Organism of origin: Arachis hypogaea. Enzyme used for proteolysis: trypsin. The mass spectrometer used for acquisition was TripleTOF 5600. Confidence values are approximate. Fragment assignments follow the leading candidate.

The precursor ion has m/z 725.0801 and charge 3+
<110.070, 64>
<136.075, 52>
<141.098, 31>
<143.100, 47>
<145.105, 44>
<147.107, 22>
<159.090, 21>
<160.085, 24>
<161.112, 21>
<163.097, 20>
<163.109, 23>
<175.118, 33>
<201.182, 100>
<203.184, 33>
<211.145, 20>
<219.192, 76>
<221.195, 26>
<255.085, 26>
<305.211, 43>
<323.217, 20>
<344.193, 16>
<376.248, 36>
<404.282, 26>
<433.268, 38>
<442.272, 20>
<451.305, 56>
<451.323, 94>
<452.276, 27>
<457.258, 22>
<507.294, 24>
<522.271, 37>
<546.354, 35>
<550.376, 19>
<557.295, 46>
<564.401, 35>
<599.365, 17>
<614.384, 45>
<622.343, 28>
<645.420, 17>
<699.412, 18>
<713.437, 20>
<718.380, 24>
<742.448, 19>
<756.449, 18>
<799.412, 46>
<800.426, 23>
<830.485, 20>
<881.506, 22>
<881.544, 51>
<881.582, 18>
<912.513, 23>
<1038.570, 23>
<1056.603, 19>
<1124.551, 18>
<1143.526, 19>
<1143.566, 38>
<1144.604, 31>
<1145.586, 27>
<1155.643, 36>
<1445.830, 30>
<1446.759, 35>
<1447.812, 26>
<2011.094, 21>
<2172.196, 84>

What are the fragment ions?
y1+ 451.323; y2+ 614.384; y3+ 713.437; y5+ 881.544; b1+ 452.276; b7+ 1155.643; b6-H2O+ 1038.570; a3+ 699.412; Imm-H 110.070; Imm-Y 136.075; whole tag 305.211

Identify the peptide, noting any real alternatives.
[iTRAQ8plex]-FFQLDTVHPAVYK[iTRAQ8plex] [0.99]